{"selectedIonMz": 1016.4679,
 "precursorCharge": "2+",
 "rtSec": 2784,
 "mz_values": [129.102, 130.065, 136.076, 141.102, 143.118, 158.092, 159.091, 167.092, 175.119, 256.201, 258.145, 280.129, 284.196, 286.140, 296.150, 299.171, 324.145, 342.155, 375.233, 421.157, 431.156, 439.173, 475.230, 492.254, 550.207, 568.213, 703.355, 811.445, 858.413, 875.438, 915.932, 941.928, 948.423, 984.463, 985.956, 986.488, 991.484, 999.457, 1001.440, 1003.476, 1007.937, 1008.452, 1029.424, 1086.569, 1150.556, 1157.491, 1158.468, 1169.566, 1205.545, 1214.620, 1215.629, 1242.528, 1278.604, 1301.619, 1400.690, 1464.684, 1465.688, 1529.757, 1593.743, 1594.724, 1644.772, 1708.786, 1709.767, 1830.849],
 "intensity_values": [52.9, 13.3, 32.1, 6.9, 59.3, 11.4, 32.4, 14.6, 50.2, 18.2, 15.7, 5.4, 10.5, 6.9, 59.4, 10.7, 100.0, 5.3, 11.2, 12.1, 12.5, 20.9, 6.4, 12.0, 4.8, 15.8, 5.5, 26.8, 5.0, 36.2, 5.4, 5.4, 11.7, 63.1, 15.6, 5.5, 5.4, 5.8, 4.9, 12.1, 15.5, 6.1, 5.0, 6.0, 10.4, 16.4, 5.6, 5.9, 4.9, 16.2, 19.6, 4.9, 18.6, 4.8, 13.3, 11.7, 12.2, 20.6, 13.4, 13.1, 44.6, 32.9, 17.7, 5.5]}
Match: HWN[Deamidated]EWGAFQPQM[Oxidation]QSLR
How sure: 0.85
Not ruled out: HWN[Deamidated]EWGAFQP[Oxidation]QMQSLR, probability 0.10
The site of the modification is ambiguous.
Calculated mass: 2030.9057 Da
Mass error: +7.6 ppm
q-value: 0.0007
Species: Homo sapiens
Measured neutral mass: 2030.921 Da
Residues whose order the peaks leave open: H1-W2, G6-A7, P10-Q13, S14-L15
Fragment assignments for the leading candidate: 175.119 -> y1 +R, 375.233 -> y3 +SL, 875.438 -> y7, 1150.556 -> y9 +FQ, 1278.604 -> y11 +GA, 1464.684 -> y12 +W, 1593.743 -> y13 +E, 1708.786 -> y14 +N[Deamidated], 324.145 -> b2 +HW, 439.173 -> b3 +N[Deamidated], 568.213 -> b4 +E, 1029.424 -> b8, 1157.491 -> b9 +Q, 158.092 -> y1-NH3, 811.445 -> y7-CH4SO, 858.413 -> y7-NH3, 986.488 -> y8-NH3, 1086.569 -> y9-CH4SO, 1214.620 -> y11-CH4SO, 1644.772 -> y14-CH4SO, 1830.849 -> y15-CH4SO, 421.157 -> b3-H2O, 550.207 -> b4-H2O, 296.150 -> a2, 984.463 -> parent-CH4SO^2+, 1007.937 -> parent-NH3^2+, 431.156 -> internal WN[Deamidated]E, 159.091 -> immonium W, 1215.629 -> y11-CH4SO iso1, 1465.688 -> y12 iso1

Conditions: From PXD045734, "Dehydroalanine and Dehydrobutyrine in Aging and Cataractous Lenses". Species sampled: Homo sapiens. Conditions of this sample: material: lens fiber cells; extract: urea-insoluble fraction; lens region: inner nucleus. Digestion was done with trypsin. Mass spectrometer Q Exactive, fragmentation HCD.